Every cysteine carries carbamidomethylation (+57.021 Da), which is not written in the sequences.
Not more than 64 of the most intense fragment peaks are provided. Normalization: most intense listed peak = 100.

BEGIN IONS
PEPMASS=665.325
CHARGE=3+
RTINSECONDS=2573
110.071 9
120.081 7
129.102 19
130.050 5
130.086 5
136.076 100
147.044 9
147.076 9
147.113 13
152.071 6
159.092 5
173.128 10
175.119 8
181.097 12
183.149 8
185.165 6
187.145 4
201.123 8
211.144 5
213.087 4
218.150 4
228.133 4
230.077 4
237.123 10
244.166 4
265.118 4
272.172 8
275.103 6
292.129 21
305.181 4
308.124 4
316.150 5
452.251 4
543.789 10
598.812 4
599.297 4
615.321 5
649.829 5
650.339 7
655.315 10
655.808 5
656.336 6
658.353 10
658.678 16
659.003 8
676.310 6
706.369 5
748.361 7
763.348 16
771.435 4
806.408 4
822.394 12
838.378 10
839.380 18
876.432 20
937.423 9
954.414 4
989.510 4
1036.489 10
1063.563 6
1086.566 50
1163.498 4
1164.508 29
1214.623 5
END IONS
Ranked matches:
- LSDATEYQPILSSYNHR [99%]
Calculated mass: 1992.9541 Da
Bonds covered: 9 of 16
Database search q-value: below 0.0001
Neutral mass: 1992.953 Da
Residues the ladder does not order: L1-S2, A4-Y7, S13-H16
What each peak is: Y immonium at 136.076; y9 at 1086.566; int YQ at 292.129; y7 at 876.432; y6 at 763.348; a2 at 173.128; y9++ at 543.789; H immonium at 110.071; b2 at 201.123; int PI-CO at 183.149; y1 at 175.119; y5 at 676.310; y10 at 1214.623; b3 at 316.150; int PI at 211.144; y10-NH3++ at 599.297; y10-H2O++ at 598.812; y8 at 989.510

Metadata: Species in the dataset: Homo sapiens and Mus musculus. The digesting enzyme was trypsin. The method of fragmentation was HCD.